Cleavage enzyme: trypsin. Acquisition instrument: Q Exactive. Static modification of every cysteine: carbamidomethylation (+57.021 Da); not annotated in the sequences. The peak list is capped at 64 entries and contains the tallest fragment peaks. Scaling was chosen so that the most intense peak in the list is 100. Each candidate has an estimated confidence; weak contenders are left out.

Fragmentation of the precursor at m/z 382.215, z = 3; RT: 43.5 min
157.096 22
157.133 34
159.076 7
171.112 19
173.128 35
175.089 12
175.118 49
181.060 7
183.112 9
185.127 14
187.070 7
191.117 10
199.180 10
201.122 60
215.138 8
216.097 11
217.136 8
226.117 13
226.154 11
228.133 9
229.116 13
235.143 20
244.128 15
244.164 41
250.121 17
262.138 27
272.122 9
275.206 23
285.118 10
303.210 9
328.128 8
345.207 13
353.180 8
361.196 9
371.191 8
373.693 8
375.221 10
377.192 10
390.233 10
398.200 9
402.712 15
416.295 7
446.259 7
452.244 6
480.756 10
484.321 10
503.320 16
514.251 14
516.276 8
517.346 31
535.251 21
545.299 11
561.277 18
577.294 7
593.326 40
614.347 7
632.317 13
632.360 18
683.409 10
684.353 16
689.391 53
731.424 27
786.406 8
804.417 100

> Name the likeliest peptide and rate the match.
IAGVDGDTLKR, probability 99%

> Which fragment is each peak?
175.12 (y1 +R) | 303.21 (y2 +K) | 416.30 (y3 +L) | 517.35 (y4 +T) | 689.39 (y6 +GD) | 804.42 (y7 +D) | 402.71 (y7^2+) | 452.24 (y8^2+ +V) | 480.76 (y9^2+ +G) | 516.28 (y10^2+ +A) | 185.13 (b2 +IA) | 786.41 (y7-H2O) | 157.13 (a2) | 228.13 (internal AGV) | 272.12 (internal GVD)